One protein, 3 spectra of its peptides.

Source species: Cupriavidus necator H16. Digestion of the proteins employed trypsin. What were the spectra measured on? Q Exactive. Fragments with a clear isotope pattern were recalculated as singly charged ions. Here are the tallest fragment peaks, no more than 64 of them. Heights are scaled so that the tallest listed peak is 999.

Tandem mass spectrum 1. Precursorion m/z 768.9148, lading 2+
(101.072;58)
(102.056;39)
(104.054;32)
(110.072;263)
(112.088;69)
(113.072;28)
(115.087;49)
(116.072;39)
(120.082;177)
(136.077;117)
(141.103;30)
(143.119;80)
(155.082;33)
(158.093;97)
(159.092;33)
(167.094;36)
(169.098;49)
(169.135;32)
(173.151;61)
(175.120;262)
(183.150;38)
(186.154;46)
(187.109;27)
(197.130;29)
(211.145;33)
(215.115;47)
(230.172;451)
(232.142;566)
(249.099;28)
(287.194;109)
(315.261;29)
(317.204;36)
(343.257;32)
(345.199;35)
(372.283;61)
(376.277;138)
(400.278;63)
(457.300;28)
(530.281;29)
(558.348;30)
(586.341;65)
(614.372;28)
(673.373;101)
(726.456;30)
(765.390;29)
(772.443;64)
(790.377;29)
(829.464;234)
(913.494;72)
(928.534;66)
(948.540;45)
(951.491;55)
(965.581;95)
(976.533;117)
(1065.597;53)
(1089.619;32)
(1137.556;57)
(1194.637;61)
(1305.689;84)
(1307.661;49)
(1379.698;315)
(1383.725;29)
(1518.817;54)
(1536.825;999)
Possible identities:
1. (tmt)-GLGESVGFITDGR, 0.99
Peaks accounted for: 175.12: y1; 232.14: y2; 765.39: y7; 951.49: y9; 1137.56: y11; 287.19: b1; 400.28: b2; 457.30: b3; 586.34: b4; 673.37: b5; 772.44: b6; 829.46: b7; 976.53: b8; 1089.62: b9; 1305.69: b11; 158.09: y1-NH3; 215.12: y2-NH3; 372.28: a2; 558.35: a4; 948.54: a8; 1536.83: precursor; 102.06: Imm-E; 112.09: Imm-R-NH3; 120.08: Imm-F; 230.17: intact tag

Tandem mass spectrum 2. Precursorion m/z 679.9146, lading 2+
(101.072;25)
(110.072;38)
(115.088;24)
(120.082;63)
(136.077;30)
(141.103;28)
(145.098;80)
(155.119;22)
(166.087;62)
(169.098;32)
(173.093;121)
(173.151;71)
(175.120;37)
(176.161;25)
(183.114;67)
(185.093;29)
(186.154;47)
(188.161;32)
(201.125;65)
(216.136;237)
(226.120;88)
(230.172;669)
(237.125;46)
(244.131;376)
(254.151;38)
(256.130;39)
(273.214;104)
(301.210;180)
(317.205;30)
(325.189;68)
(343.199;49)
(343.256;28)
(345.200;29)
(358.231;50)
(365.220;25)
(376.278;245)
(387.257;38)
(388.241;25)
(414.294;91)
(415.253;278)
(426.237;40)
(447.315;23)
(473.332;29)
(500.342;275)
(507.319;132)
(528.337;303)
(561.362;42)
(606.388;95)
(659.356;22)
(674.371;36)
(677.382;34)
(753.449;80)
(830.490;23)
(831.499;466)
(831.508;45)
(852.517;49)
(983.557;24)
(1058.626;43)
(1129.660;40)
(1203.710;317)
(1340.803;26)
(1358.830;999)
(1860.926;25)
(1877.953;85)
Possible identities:
1. (tmt)-AGGIPQVMK(tmt), 0.99
Peaks accounted for: 376.28: y1; 507.32: y2; 606.39: y3; 831.50: y5; 1058.63: y8; 301.21: b1; 358.23: b2; 415.25: b3; 528.34: b4; 753.45: b6; 852.52: b7; 983.56: b8; 273.21: a1; 387.26: a3; 500.34: a4; 1358.83: precursor; 325.19: int(PQV); 101.07: Imm-Q; 230.17: intact tag

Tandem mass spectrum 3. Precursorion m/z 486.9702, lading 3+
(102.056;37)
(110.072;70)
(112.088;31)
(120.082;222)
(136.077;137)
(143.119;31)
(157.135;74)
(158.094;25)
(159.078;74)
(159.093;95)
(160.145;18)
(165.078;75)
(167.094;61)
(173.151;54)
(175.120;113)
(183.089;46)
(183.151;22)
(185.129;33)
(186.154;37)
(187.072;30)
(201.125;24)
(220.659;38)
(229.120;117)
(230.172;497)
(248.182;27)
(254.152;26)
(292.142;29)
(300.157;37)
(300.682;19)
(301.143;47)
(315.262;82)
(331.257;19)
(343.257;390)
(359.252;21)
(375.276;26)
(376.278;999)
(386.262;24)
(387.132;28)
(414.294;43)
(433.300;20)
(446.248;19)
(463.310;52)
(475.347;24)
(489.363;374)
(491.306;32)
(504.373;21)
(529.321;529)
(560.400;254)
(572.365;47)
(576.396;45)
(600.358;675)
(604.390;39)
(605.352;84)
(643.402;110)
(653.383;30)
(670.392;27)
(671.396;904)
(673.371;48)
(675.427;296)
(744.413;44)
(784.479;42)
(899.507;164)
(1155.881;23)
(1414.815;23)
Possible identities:
1. (tmt)-LADAAIDAIK(tmt), 0.99
Peaks accounted for: 376.28: y1; 489.36: y2; 560.40: y3; 675.43: y4; 343.26: b1; 414.29: b2; 529.32: b3; 600.36: b4; 671.40: b5; 784.48: b6; 899.51: b7; 359.25: y1-NH3; 653.38: b5-H2O; 315.26: a1; 572.37: a4; 643.40: a5; 157.14: int(AI-CO); 159.08: int(AD-CO); 185.13: int(AI); 187.07: int(AD); 201.13: int(ID-CO); 229.12: int(ID); 300.16: int(AID); 230.17: intact tag

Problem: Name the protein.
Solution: Dihydroxy-acid dehydratase (ilvD, Q0K7F8).

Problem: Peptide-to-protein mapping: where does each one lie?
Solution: LADAAIDAIK (57-66), AGGIPQVMK (321-329), GLGESVGFITDGR (459-471).

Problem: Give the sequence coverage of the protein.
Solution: Coverage = 32/557 residues = 6%.